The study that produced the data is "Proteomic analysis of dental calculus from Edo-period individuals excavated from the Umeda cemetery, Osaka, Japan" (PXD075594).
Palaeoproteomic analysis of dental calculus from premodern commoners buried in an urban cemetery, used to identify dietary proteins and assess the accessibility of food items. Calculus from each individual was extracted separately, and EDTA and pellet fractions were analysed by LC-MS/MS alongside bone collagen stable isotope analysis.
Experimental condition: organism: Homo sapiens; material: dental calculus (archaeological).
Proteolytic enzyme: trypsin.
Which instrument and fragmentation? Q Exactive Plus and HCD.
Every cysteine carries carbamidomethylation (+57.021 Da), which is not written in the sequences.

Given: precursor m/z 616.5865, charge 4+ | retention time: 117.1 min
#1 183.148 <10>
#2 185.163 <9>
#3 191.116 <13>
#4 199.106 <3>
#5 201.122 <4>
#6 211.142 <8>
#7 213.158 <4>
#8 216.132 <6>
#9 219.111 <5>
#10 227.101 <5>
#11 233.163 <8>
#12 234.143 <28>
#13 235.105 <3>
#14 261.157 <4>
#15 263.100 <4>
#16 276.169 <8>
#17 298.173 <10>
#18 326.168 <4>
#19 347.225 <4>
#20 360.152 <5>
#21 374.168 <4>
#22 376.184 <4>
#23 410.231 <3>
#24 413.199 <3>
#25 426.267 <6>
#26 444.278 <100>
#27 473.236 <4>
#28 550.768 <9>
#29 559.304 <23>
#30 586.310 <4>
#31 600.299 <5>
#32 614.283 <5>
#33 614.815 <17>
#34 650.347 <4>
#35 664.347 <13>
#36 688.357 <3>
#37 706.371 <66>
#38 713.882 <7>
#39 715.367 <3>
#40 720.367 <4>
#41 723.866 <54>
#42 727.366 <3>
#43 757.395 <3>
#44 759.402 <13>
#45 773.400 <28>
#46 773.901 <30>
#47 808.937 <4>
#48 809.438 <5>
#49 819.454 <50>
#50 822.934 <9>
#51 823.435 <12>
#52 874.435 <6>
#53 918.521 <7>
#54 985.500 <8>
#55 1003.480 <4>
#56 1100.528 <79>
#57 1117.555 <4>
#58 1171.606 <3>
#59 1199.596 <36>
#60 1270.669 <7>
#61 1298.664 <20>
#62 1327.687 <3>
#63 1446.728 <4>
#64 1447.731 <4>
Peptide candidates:
* AFKPEFINRLDDVVIFDPLSK: near certain
Monoisotopic mass: 2462.3209 Da | Error: -1.6 ppm | Share of listed intensity explained: 68% | Cleavages seen: 10 of 20
Peaks accounted for:
#1 183.148 <10> (internal PL-CO)
#2 185.163 <9> (internal VI-CO)
#3 191.116 <13> (a2)
#4 199.106 <3> (internal PE-CO)
#5 201.122 <4> (internal LS)
#6 211.142 <8> (internal PL)
#7 213.158 <4> (internal VI)
#8 216.132 <6> (y2-H2O)
#9 219.111 <5> (b2)
#10 227.101 <5> (internal PE)
#11 233.163 <8> (internal FI-CO)
#12 234.143 <28> (y2)
#13 235.105 <3> (internal FD-CO)
#14 261.157 <4> (internal FI)
#15 263.100 <4> (internal FD)
#16 276.169 <8> (internal FK)
#17 298.173 <10> (internal PLS)
#18 326.168 <4> (internal DPL)
#19 347.225 <4> (y3)
#20 360.152 <5> (internal FDP)
#21 374.168 <4> (internal PEF)
#22 376.184 <4> (internal IFD)
#23 410.231 <3> (y7²⁺)
#24 413.199 <3> (internal DPLS)
#25 426.267 <6> (y4-H2O)
#26 444.278 <100> (y4)
#27 473.236 <4> (internal IFDP)
#28 550.768 <9> (none)
#29 559.304 <23> (y5)
#30 586.310 <4> (none)
#31 600.299 <5> (none)
#32 614.283 <5> (none)
#33 614.815 <17> (none)
#34 650.347 <4> (none)
#35 664.347 <13> (none)
#36 688.357 <3> (y6-H2O)
#37 706.371 <66> (y6)
#38 713.882 <7> (none)
#39 715.367 <3> (none)
#40 720.367 <4> (b6)
#41 723.866 <54> (b12²⁺)
#42 727.366 <3> (none)
#43 757.395 <3> (internal PEFINR)
#44 759.402 <13> (none)
#45 773.400 <28> (b13²⁺)
#46 773.901 <30> (b13²⁺ 13C)
#47 808.937 <4> (none)
#48 809.438 <5> (none)
#49 819.454 <50> (y7)
#50 822.934 <9> (b14²⁺)
#51 823.435 <12> (b14²⁺ 13C)
#52 874.435 <6> (none)
#53 918.521 <7> (y8)
#54 985.500 <8> (none)
#55 1003.480 <4> (none)
#56 1100.528 <79> (none)
#57 1117.555 <4> (none)
#58 1171.606 <3> (none)
#59 1199.596 <36> (none)
#60 1270.669 <7> (none)
#61 1298.664 <20> (none)
#62 1327.687 <3> (none)
#63 1446.728 <4> (b12)
#64 1447.731 <4> (b12 13C)